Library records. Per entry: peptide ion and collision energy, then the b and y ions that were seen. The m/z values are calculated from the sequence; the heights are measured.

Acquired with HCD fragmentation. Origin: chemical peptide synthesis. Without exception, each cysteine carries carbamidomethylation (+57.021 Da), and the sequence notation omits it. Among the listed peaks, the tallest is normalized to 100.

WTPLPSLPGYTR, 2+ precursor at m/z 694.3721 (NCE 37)
* [175.1190, 5] (y1)
* [288.1343, 5] (b2)
* [445.7402, 13] (y8++)
* [496.2514, 2] (y4)
* [593.3042, 44] (y5)
* [706.3882, 8] (y6)
* [793.4203, 13] (y7)
* [890.4730, 100] (y8)
* [1003.5571, 7] (y9)
* [1100.6099, 40] (y10)

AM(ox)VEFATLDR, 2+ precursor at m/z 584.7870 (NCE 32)
* [175.1190, 20] (y1)
* [219.0798, 67] (b2)
* [290.1459, 6] (y2)
* [318.1482, 18] (b3)
* [403.2299, 4] (y3)
* [447.1908, 6] (b4)
* [504.2776, 21] (y4)
* [549.2684, 3] (y9++)
* [575.3148, 29] (y5)
* [665.2963, 1] (b6)
* [722.3832, 54] (y6)
* [851.4258, 64] (y7)
* [950.4942, 100] (y8)

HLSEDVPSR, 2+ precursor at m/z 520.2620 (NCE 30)
* [175.1190, 4] (y1)
* [251.1503, 67] (b2)
* [338.1823, 2] (b3)
* [359.2037, 9] (y3)
* [458.2722, 34] (y4)
* [467.2249, 1] (b4)
* [573.2991, 7] (y5)
* [582.2518, 9] (b5)
* [681.3203, 4] (b6)
* [702.3417, 7] (y6)
* [789.3737, 100] (y7)
* [902.4578, 38] (y8)